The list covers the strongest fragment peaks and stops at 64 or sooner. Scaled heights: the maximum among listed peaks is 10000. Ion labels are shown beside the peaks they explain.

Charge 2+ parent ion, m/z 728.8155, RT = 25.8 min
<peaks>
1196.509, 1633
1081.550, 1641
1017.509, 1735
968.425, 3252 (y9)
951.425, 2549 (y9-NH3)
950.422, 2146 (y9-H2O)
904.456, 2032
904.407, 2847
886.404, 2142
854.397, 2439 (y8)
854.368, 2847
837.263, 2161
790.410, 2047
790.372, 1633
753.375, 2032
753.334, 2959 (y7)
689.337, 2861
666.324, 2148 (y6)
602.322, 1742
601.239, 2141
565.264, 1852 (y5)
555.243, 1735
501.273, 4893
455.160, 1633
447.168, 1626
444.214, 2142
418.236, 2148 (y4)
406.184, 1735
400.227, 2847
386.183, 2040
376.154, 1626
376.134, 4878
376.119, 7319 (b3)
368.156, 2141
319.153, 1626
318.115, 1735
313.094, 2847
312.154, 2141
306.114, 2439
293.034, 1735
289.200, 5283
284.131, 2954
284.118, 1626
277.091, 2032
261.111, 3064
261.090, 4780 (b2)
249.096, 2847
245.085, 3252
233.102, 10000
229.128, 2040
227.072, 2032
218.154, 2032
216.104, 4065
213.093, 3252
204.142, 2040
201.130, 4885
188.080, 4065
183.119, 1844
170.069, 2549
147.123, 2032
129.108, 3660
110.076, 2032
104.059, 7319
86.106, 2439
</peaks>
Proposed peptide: MEDLNTSTM(+15.99)EAAK (0.99)
Modified residues: oxidation on M9
Calculated monoisotopic mass: 1455.6221 Da
Error: -3.9 ppm
Share of listed intensity explained: 18%
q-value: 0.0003
Organism: Helicobacter pylori
Observed mass: 1455.616 Da

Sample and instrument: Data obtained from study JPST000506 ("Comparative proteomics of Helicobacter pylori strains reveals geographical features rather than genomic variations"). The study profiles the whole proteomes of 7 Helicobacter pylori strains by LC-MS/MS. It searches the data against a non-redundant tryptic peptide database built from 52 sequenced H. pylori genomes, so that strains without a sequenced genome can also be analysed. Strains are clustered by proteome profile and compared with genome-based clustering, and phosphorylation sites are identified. Experimental condition: organism: Helicobacter pylori. enzyme=trypsin.